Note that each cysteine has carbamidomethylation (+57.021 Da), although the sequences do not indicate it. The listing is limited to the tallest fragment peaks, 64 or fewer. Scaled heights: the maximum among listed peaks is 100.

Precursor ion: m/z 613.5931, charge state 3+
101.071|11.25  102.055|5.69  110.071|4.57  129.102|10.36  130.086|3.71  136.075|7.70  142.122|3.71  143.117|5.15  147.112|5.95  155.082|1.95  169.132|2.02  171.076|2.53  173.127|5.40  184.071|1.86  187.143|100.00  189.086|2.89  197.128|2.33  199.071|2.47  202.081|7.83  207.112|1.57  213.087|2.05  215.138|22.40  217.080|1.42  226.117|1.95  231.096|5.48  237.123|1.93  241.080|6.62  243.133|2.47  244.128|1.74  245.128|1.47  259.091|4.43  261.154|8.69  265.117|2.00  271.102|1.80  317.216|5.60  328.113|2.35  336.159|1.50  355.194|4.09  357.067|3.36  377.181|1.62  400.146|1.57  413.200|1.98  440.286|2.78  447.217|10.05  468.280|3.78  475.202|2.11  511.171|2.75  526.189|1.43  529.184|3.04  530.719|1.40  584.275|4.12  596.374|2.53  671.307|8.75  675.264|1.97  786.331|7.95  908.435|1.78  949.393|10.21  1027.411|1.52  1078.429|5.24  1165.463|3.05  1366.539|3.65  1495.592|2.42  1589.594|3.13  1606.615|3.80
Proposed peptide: TLEESNSEYDSHGENK
Est. probability: 0.99
Mods: none; Calculated mass: 1837.7602 Da; Precursor mass error: -1.5 ppm; Intensity explained: 76%; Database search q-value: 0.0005; Observed mass: 1837.757 Da; Stretches of unproven order: T1-L2, S5-N6, G13-E14
Identified fragments:
101.071|11.25[unassigned]  102.055|5.69[E immonium]  110.071|4.57[H immonium]  129.102|10.36[y1-18]  130.086|3.71[y1-17]  136.075|7.70[Y immonium]  142.122|3.71[unassigned]  143.117|5.15[unassigned]  147.112|5.95[y1]  155.082|1.95[unassigned]  169.132|2.02[unassigned]  171.076|2.53[unassigned]  173.127|5.40[unassigned]  184.071|1.86[internal SN-18]  187.143|100.00[a2]  189.086|2.89[internal ES-28]  197.128|2.33[b2-18]  199.071|2.47[internal ES-18]  202.081|7.83[internal SN]  207.112|1.57[unassigned]  213.087|2.05[unassigned]  215.138|22.40[b2]  217.080|1.42[internal ES]  226.117|1.95[unassigned]  231.096|5.48[internal EE-28]  237.123|1.93[unassigned]  241.080|6.62[internal EE-18]  243.133|2.47[internal LE]  244.128|1.74[y2-17]  245.128|1.47[unassigned]  259.091|4.43[internal EE]  261.154|8.69[y2]  265.117|2.00[unassigned]  271.102|1.80[unassigned]  317.216|5.60[unassigned]  328.113|2.35[unassigned]  336.159|1.50[y6^2]  355.194|4.09[unassigned]  357.067|3.36[unassigned]  377.181|1.62[unassigned]  400.146|1.57[unassigned]  413.200|1.98[unassigned]  440.286|2.78[unassigned]  447.217|10.05[y4]  468.280|3.78[unassigned]  475.202|2.11[y8^2]  511.171|2.75[unassigned]  526.189|1.43[unassigned]  529.184|3.04[unassigned]  530.719|1.40[y9-18^2]  584.275|4.12[y5]  596.374|2.53[unassigned]  671.307|8.75[y6]  675.264|1.97[y12-17^2]  786.331|7.95[y7]  908.435|1.78[unassigned]  949.393|10.21[y8]  1027.411|1.52[unassigned]  1078.429|5.24[y9]  1165.463|3.05[y10]  1366.539|3.65[y12]  1495.592|2.42[y13]  1589.594|3.13[unassigned]  1606.615|3.80[y14-18]

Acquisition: Proteolytic enzyme: trypsin. The mass spectrometer was Q Exactive. Fragment peaks have been charge-reduced to 1+ wherever their charge could be determined.